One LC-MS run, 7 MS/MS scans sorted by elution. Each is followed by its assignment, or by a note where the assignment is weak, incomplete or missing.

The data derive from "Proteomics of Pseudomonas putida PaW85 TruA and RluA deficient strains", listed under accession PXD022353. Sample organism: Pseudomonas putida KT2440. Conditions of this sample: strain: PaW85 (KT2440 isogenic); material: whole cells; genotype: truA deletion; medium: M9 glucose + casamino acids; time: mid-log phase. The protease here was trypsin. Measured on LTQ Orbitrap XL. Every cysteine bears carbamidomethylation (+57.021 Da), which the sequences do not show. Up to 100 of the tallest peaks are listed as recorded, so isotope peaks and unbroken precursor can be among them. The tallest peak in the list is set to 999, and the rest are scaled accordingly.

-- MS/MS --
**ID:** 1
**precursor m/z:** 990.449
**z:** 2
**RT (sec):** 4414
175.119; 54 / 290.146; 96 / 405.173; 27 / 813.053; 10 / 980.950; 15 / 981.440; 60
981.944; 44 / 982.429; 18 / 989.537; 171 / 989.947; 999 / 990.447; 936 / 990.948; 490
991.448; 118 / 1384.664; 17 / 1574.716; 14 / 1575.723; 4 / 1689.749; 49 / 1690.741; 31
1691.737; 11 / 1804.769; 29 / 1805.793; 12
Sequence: MRELALQSANGSNSDDDR at M+1
ID confidence: toss-up, 60%
Other candidates: n/a
Marked peaks: 175.119 y(1), 290.146 y(2), 405.173 y(3), 1574.716 b(15), 1689.749 b(16), 1804.769 b(17), 980.950 parent-H2O++, 981.440 parent-NH3++, 989.947 parent++, 981.944 parent-NH3++ 13C, 990.447 parent++ 13C, 990.948 parent++ 13C2, 991.448 parent++ 13C3, 1575.723 b(15) 13C, 1690.741 b(16) 13C, 1691.737 b(16) 13C2

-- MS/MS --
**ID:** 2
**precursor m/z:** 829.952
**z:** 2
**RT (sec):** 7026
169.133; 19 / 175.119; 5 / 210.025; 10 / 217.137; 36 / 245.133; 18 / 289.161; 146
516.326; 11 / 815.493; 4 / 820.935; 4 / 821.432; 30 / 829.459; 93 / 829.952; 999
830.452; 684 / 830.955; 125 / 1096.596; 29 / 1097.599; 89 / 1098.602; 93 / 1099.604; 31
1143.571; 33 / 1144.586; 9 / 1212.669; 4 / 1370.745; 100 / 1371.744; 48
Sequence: VFLRPGTGNISIN[+0.9840]NR
ID confidence: toss-up, 55%
Other candidates: n/a
Marked peaks: 175.119 y(1), 289.161 y(2), 1143.571 y(11), 516.326 b(4), 1370.745 b(13), 820.935 parent-H2O++, 821.432 parent-NH3++, 829.952 parent++, 830.452 parent++ 13C, 830.955 parent++ 13C2, 1371.744 b(13) 13C

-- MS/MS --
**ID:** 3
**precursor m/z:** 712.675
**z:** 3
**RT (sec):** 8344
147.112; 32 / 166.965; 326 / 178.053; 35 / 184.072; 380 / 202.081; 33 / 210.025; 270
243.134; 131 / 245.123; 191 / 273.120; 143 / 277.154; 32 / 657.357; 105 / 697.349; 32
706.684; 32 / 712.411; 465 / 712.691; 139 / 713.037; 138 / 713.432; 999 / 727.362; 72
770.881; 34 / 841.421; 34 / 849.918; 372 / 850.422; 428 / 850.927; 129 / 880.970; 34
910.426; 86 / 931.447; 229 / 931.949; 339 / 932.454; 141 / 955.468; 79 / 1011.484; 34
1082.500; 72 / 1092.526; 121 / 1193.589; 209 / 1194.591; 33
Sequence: GSGAYGTFTVTHDITGYTSAK at M+2
ID confidence: near certain, 99%
Other candidates: n/a
Marked peaks: 147.112 y(1), 727.362 y(7), 955.468 y(9), 1092.526 y(10), 1193.589 y(11), 697.349 y(13)++, 770.881 y(14)++, 849.918 y(16)++, 931.447 y(17)++, 202.081 b(3), 273.120 b(4), 184.072 b(3)-H2O, 245.123 a(4), 850.422 y(16)++ 13C, 850.927 y(16)++ 13C2, 931.949 y(17)++ 13C, 932.454 y(17)++ 13C2, 1194.591 y(11) 13C

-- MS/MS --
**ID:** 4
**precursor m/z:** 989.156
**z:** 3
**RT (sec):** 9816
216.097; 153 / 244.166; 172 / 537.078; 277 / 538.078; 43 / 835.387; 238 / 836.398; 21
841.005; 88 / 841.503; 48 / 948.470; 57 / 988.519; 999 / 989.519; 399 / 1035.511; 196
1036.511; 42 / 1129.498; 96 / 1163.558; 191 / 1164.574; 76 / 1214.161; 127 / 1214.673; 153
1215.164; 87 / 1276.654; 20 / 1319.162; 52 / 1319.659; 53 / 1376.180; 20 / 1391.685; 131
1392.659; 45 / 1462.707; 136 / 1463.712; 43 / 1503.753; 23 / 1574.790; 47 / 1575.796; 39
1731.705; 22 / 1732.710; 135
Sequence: SQLGAVQNRFDSTVAN[+0.9840]LQSISENSTAAR
ID confidence: very likely, 90%
Other candidates: n/a
Marked peaks: 835.387 y(8), 948.470 y(9), 1035.511 y(10), 1163.558 y(11), 1276.654 y(12), 1391.685 y(13), 1462.707 y(14), 1319.162 y(25)++, 216.097 b(2), 1503.753 b(14), 1574.790 b(15), 836.398 y(8) 13C, 1036.511 y(10) 13C, 1319.659 y(25)++ 13C, 1463.712 y(14) 13C, 1575.796 b(15) 13C

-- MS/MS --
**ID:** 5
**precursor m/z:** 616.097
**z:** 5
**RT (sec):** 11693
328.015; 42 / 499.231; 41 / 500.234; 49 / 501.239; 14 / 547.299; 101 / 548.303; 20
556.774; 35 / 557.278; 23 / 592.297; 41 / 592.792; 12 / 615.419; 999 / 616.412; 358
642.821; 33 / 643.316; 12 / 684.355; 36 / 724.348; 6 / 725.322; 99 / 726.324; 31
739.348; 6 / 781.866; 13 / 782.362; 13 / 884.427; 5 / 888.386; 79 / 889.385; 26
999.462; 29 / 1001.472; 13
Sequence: HFVDPEYLALDNVDYTALDAEHPGFAR at M+1
ID confidence: near certain, 98%
Other candidates: n/a
Marked peaks: 547.299 y(5), 684.355 y(6), 884.427 y(8), 999.462 y(9), 500.234 y(9)++, 556.774 y(10)++, 592.297 y(11)++, 642.821 y(12)++, 724.348 y(13)++, 781.866 y(14)++, 499.231 b(4), 725.322 b(6), 888.386 b(7), 1001.472 b(8), 548.303 y(5) 13C, 557.278 y(10)++ 13C, 726.324 b(6) 13C, 782.362 y(14)++ 13C, 889.385 b(7) 13C

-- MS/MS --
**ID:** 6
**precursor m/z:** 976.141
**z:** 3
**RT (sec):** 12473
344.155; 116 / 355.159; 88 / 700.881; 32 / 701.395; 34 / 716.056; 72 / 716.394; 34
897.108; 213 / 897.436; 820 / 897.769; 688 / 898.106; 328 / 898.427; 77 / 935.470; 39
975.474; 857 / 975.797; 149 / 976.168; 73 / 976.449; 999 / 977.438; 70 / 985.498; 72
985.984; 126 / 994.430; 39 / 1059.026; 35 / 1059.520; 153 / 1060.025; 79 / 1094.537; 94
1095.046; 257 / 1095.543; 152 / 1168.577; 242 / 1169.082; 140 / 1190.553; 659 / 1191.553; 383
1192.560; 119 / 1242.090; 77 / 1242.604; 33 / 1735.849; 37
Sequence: FSPEQFAFTHTDDLEPFRGVLGQER at M+3
ID confidence: toss-up, 40%
Other candidates: FSPEQFAFTHTDDLEPFRGVLGQ[+0.9840]ER at M+2, long shot, 20%
The extra dalton could be deamidation or an isotope peak.
Marked peaks for the leading candidate: 701.395 y(6), 700.881 y(12)++, 985.498 y(17)++, 1059.026 y(18)++, 1094.537 y(19)++, 897.108 y(23)+++, 897.436 y(23)+++ 13C, 897.769 y(23)+++ 13C2, 898.106 y(23)+++ 13C3, 1059.520 y(18)++ 13C, 1060.025 y(18)++ 13C2, 1095.046 y(19)++ 13C, 1095.543 y(19)++ 13C2

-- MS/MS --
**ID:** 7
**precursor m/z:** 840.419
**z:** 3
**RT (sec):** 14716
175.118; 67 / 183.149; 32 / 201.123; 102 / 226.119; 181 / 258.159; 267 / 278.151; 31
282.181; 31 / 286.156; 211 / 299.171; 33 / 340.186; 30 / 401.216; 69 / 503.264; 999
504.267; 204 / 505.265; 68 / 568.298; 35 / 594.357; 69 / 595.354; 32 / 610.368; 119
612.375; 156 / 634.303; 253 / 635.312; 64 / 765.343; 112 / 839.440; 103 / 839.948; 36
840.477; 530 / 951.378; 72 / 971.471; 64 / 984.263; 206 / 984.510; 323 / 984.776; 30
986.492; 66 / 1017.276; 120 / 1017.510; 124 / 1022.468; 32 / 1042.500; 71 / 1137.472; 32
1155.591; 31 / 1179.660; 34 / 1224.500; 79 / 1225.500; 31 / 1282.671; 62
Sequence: VTVAQLPIEVELSDADAMMPQMK at M+3
ID confidence: likely, 65%
Other candidates: VTVAQLPLEVELSDADAMMPQMK at M+3, long shot, 25%
The sequence fits with Ile and with Leu.
Marked peaks for the leading candidate: 278.151 y(2), 503.264 y(4), 634.303 y(5), 765.343 y(6), 1137.472 y(10), 1224.500 y(11), 201.123 b(2), 612.375 b(6), 1179.660 b(11), 282.181 b(3)-H2O, 594.357 b(6)-H2O, 226.119 internal PQ, 299.171 internal VAQ, 340.186 internal PIE, 568.298 internal PIEVE, 504.267 y(4) 13C, 505.265 y(4) 13C2, 1225.500 y(11) 13C